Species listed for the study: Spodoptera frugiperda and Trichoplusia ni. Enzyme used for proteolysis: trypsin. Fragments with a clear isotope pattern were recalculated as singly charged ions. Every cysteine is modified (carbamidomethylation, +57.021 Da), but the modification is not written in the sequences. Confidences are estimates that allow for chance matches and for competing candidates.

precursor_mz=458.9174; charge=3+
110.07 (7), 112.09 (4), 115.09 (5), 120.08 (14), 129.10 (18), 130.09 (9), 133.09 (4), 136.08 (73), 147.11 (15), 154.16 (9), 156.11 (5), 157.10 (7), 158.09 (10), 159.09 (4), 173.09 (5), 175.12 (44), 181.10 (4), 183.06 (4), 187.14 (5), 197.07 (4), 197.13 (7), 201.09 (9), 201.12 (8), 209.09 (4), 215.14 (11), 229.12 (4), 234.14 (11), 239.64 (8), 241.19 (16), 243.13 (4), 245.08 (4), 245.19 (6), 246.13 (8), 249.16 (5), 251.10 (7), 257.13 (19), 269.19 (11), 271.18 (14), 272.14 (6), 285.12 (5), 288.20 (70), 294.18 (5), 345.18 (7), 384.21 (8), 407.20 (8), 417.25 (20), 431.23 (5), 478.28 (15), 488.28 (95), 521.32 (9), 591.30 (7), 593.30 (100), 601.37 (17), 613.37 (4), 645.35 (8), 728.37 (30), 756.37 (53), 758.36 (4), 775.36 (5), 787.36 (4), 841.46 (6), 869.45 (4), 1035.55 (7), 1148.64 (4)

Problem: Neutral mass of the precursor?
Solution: 1373.730 Da, calculated as (m/z − 1.00728) × 3.

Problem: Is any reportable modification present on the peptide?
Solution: No reportable modification.

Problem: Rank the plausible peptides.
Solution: EPLRDYIAELR
Estimated confidence: 0.99

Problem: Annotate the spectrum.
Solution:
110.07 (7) [unassigned], 112.09 (4) [imm R-NH3], 115.09 (5) [unassigned], 120.08 (14) [unassigned], 129.10 (18) [unassigned], 130.09 (9) [unassigned], 133.09 (4) [unassigned], 136.08 (73) [imm Y], 147.11 (15) [unassigned], 154.16 (9) [unassigned], 156.11 (5) [unassigned], 157.10 (7) [unassigned], 158.09 (10) [y1-NH3], 159.09 (4) [unassigned], 173.09 (5) [int(AE-CO)], 175.12 (44) [y1], 181.10 (4) [unassigned], 183.06 (4) [unassigned], 187.14 (5) [unassigned], 197.07 (4) [unassigned], 197.13 (7) [unassigned], 201.09 (9) [int(AE)], 201.12 (8) [unassigned], 209.09 (4) [b2-H2O], 215.14 (11) [unassigned], 229.12 (4) [unassigned], 234.14 (11) [unassigned], 239.64 (8) [b4-H2O(2+)], 241.19 (16) [unassigned], 243.13 (4) [unassigned], 245.08 (4) [unassigned], 245.19 (6) [unassigned], 246.13 (8) [unassigned], 249.16 (5) [unassigned], 251.10 (7) [unassigned], 257.13 (19) [unassigned], 269.19 (11) [unassigned], 271.18 (14) [y2-NH3], 272.14 (6) [int(RD)], 285.12 (5) [unassigned], 288.20 (70) [y2], 294.18 (5) [unassigned], 345.18 (7) [unassigned], 384.21 (8) [unassigned], 407.20 (8) [unassigned], 417.25 (20) [y3], 431.23 (5) [y7-H2O(2+)], 478.28 (15) [b4-H2O], 488.28 (95) [y4], 521.32 (9) [unassigned], 591.30 (7) [unassigned], 593.30 (100) [b5-H2O], 601.37 (17) [y5], 613.37 (4) [unassigned], 645.35 (8) [unassigned], 728.37 (30) [unassigned], 756.37 (53) [b6-H2O], 758.36 (4) [unassigned], 775.36 (5) [unassigned], 787.36 (4) [unassigned], 841.46 (6) [unassigned], 869.45 (4) [b7-H2O], 1035.55 (7) [y8], 1148.64 (4) [y9]

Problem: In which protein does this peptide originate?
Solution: Translation initiation factor eIF2B subunit beta (LOC118278376, A0A9R0E5Z4, Spodoptera frugiperda), residues 134 to 144 (other genes whose proteins hold it: 1).

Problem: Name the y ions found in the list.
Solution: y1, y2, y3, y4, y5, y8 and y9.

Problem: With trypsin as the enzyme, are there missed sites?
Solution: Yes: after R4 (1 in all).

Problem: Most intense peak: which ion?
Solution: You are looking at b5-H2O at m/z 593.30, which corresponds to the first 5 residues (EPLRD), charge 1+ after loss of water.